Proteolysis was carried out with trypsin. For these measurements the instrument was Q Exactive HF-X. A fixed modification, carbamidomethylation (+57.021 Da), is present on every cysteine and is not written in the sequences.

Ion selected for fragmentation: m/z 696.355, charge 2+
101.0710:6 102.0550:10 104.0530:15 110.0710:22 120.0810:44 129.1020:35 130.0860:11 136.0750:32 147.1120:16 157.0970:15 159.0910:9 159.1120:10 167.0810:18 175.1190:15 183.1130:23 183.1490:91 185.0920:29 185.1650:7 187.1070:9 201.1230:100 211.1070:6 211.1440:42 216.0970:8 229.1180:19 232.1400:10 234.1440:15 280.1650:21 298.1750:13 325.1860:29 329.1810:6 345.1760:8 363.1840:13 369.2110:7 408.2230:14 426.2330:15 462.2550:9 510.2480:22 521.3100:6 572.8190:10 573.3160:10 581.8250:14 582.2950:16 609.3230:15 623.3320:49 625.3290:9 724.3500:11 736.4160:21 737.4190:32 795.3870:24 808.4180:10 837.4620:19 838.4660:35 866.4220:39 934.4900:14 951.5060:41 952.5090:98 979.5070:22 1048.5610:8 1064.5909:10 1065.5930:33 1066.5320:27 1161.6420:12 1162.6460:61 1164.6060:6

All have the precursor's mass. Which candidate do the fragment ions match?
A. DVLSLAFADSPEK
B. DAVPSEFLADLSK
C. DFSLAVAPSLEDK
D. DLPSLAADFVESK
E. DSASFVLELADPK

Choose D, DLPSLAADFVESK.

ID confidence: near certain
Interpreted peaks:
* 102.0550 = immonium E
* 120.0810 = immonium F
* 129.1020 = y1-H2O
* 130.0860 = y1-NH3
* 147.1120 = y1
* 201.1230 = a2
* 211.1070 = b2-H2O
* 229.1180 = b2
* 234.1440 = y2
* 298.1750 = a3
* 345.1760 = y3-H2O
* 363.1840 = y3
* 369.2110 = internal PSLA
* 462.2550 = y4
* 582.2950 = y11^2+
* 609.3230 = y5
* 724.3500 = y6
* 795.3870 = y7
* 866.4220 = y8
* 979.5070 = y9
* 1066.5320 = y10